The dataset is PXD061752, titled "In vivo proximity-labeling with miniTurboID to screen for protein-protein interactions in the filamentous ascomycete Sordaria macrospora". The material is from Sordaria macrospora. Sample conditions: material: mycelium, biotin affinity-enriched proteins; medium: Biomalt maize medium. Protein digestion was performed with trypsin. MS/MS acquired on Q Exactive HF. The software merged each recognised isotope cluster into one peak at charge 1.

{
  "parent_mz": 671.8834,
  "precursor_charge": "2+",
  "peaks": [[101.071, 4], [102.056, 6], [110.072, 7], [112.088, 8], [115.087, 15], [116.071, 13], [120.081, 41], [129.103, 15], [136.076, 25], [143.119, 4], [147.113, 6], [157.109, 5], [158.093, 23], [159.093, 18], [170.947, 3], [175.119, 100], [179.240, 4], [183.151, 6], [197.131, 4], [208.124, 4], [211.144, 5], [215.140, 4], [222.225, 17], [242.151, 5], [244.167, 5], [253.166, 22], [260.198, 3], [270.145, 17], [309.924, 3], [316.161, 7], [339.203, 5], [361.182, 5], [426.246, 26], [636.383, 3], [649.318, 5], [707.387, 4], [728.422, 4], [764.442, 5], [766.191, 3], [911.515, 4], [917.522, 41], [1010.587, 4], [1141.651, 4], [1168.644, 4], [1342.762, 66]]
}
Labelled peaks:
175.12	y1 +R
707.39	y6
917.52	y8 +PL
270.15	b3 +[Formyl]-GAL
426.25	b4 +R
636.38	b6 +PL
764.44	b7 +Q
911.52	b8 +F
1010.59	b9 +V
1168.64	b11 +SA
157.11	y1-H2O
158.09	y1-NH3
316.16	y3-NH3
242.15	a3
1342.76	precursor
183.15	internal PL-CO
211.14	internal PL
339.20	internal PLQ
101.07	Imm-Q
112.09	Imm-R-NH3
120.08	Imm-F
Peptide: [Formyl]-GALRPLQFVSAR [75%]; else another sequence or form [25%]
Precursor neutral mass: 1341.752 Da